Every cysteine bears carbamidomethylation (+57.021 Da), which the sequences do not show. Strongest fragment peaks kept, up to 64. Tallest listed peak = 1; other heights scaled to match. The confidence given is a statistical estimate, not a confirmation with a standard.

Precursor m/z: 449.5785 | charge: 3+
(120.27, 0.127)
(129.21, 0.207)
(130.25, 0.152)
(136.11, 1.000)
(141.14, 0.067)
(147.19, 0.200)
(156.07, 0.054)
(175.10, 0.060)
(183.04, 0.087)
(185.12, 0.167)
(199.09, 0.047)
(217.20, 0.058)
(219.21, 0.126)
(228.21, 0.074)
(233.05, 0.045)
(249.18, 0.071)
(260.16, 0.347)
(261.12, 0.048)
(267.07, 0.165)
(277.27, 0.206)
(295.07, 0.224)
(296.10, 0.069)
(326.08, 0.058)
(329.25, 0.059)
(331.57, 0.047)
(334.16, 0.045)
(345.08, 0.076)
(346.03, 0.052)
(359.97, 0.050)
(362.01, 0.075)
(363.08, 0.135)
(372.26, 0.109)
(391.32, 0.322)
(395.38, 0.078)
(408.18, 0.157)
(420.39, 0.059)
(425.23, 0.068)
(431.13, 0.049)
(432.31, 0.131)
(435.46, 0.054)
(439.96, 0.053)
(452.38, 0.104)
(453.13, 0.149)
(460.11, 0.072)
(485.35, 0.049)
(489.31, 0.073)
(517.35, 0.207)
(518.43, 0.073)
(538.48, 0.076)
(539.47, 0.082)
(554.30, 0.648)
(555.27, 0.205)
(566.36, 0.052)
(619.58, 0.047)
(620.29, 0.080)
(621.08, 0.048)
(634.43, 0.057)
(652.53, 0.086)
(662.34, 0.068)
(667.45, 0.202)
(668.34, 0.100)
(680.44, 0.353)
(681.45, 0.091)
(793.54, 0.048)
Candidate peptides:
  KVTMGYIYMLK (prob. 0.99)
Modifications: none
Mass error: -0.1 ppm
Intensity explained: 53%
Bond coverage: 8 of 10
From protein: DNA-directed RNA polymerase subunit beta (rpoB, A9W8N8)
Position in protein: 1240-1250
Fragment assignments: imm Y = 136.11 | y4 = 554.30 | b6 = 680.44 | y2 = 260.16 | y3 = 391.32 | b5 = 517.35 | y1-H2O = 129.21 | y4 iso1 = 555.27 | y5 = 667.45 | y1 = 147.19 | a4 = 432.31 | y5 iso1 = 668.34 | b6 iso1 = 681.45 | b2 = 228.21 | b5 iso1 = 518.43 | b6-H2O = 662.34 | b3 = 329.25 | b7 = 793.54

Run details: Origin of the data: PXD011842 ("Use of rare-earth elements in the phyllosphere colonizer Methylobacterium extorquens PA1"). The sample material stems from Methylorubrum extorquens PA1. Recorded for this sample: strain: PA1; material: bacterial cells; setting: in planta (Arabidopsis thaliana phyllosphere). The peptides come from proteins digested with trypsin. Instrument used: Orbitrap Fusion. Fragmentation used: HCD. The fragment scans are low resolution (about ±0.5 m/z).